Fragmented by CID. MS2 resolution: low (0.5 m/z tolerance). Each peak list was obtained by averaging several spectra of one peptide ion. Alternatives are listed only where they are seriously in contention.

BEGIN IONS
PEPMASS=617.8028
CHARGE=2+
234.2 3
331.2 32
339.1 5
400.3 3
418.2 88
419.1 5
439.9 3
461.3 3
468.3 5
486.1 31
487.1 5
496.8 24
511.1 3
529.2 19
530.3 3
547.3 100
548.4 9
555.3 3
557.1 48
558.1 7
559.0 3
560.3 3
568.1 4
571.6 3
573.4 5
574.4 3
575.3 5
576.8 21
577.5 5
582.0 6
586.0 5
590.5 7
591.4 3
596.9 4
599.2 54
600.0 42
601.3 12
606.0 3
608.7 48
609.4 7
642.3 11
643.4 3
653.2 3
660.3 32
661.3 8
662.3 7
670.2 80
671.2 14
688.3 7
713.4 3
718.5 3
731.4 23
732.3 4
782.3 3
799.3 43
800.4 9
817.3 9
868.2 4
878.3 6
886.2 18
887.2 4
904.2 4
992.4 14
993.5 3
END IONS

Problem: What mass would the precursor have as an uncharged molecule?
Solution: 1233.591 Da, i.e. (m/z − 1.00728) × 2.

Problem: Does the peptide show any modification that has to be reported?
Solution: Yes. Reportable: oxidation on M4.

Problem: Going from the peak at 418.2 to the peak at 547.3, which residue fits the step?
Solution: Here the gap is 129.1, a match for glutamate (E) with its residue mass of 129.0.

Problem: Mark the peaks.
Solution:
y(2) +SK	234.2
y(3) +P	331.2
y(4) +S	418.2
y(5) +E	547.3
y(6) +I	660.3
y(7) +A	731.4
y(9) +NM(+15.99)	992.4
y(9)++	496.8
b(5)	575.3
b(6) +I	688.3
b(7) +E	817.3
y(5)-H2O	529.2
y(6)-H2O	642.3
y(7)-H2O	713.4
b(3)-H2O	339.1
b(4)-H2O	486.1
b(6)-H2O	670.2
b(7)-H2O	799.3
precursor-H2O++	608.7
y(4) 13C	419.1
y(5) 13C	548.4
y(6) 13C	661.3
b(6)-H2O 13C	671.2
y(7) 13C	732.3
b(7)-H2O 13C	800.4
y(9) 13C	993.5

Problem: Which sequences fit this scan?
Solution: EINM(+15.99)AIESPSK
Est. probability: 99%